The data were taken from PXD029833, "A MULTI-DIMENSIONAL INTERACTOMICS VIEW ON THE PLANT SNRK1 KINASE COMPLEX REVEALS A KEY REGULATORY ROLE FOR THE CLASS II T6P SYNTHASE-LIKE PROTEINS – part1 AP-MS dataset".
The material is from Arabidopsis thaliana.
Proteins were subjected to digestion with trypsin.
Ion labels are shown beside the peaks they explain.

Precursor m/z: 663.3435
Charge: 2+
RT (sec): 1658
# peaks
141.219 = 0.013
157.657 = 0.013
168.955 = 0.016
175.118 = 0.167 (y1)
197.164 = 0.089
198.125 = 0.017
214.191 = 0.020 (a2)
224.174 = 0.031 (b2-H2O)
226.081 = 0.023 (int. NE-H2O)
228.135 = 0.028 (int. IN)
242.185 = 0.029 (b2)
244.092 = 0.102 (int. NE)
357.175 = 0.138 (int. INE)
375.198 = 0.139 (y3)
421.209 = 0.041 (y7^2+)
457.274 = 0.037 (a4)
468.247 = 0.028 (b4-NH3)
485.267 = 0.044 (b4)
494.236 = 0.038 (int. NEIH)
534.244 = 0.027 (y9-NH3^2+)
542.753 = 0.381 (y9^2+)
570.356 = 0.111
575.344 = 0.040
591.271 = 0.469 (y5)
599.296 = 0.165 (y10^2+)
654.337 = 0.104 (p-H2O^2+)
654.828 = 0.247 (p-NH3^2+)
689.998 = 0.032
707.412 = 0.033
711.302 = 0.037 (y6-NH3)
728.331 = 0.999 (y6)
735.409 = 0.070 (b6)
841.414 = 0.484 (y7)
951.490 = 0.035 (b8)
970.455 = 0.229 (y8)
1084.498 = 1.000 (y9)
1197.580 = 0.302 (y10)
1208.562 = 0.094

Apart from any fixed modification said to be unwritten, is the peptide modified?
No, none.

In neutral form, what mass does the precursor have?
1324.672 Da, calculated as (m/z − 1.00728) × 2.

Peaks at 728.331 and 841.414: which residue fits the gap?
The step is 113.083; leucine or isoleucine (L/I) has residue mass 113.084 and matches it.

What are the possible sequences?
KINEIHSEAER
How sure: 99%
Next best: none

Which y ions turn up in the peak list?
y1, y3, y5, y6, y7, y8, y9 and y10.